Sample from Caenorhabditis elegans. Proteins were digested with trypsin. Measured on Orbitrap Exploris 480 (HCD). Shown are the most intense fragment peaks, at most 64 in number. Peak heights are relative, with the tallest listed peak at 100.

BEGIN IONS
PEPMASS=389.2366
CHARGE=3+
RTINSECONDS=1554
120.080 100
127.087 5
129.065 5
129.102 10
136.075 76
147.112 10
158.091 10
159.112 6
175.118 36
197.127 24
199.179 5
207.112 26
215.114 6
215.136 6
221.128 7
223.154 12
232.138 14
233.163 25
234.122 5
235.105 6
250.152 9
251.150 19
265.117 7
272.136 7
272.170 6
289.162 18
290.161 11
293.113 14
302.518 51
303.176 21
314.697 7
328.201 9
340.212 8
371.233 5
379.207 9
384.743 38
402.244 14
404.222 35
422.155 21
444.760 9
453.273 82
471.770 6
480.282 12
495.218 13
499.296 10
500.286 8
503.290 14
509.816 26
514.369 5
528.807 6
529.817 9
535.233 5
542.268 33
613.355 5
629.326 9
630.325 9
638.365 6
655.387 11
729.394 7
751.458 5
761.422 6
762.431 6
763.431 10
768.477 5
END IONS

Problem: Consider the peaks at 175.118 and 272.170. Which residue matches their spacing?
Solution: Gap: 97.052 | Match: proline (P) | Residue mass: 97.053

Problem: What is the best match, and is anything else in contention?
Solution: FLHLINRPR, 0.99

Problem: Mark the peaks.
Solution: F immonium 120.08; y1-NH3 158.09; y1 175.12; a2 233.16; y2 272.17; y7(3+) 302.52; y5(2+) 328.20; y8(3+) 340.21; y6(2+) 384.74; y7-NH3(2+) 444.76; y7(2+) 453.27; y8(2+) 509.82; y5-NH3 638.37; y6-NH3 751.46; y6 768.48